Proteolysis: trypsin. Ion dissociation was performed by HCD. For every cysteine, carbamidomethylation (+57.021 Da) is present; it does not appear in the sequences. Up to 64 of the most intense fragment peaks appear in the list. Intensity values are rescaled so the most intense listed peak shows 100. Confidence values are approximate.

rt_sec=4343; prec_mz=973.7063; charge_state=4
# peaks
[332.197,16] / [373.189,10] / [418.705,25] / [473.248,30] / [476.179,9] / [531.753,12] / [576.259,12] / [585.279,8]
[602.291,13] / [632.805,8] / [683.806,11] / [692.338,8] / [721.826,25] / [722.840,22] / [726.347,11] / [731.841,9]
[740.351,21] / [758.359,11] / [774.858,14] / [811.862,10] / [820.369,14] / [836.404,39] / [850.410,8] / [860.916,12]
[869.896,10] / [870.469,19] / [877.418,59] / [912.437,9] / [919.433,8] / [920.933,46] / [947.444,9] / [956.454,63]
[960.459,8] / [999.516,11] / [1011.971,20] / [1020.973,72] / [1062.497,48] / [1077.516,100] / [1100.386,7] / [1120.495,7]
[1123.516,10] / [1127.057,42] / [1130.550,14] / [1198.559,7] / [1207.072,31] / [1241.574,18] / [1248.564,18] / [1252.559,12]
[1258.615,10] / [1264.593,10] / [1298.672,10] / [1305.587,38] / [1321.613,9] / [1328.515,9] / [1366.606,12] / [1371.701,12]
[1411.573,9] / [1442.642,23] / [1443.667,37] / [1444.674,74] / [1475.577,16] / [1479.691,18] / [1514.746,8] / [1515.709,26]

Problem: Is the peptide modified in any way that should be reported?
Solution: Modifications to report: none.

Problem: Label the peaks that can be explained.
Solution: y5 (473.25) | y6 +E (602.29) | y8 +PH (836.40) | y8++ (418.71) | y10 +PE (1062.50) | y10++ (531.75) | y12 +GE (1248.56) | y13 +G (1305.59) | y14 +H (1442.64) | y14++ (721.83) | y17++ +PTL (877.42) | y17+++ (585.28) | y18++ +S (920.93) | y19++ +A (956.45) | y20++ +E (1020.97) | y21++ +L (1077.52) | y22++ +V (1127.06) | y23++ +C (1207.07) | b10 (960.46) | b11 +Y (1123.52) | b12 +E (1252.56) | b13 +N (1366.61) | b13++ (683.81) | b14 +L (1479.69) | b14++ (740.35) | b15++ +C (820.37) | b16++ +V (869.90) | y9-H2O (947.44) | y20-H2O++ (1011.97) | y23-NH3++ (1198.56) | b14-NH3++ (731.84) | internal LCV (373.19)

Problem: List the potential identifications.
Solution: ASGPPGNEHLYENLCVLEASPTLHGGEPEPHEGPGSR 99%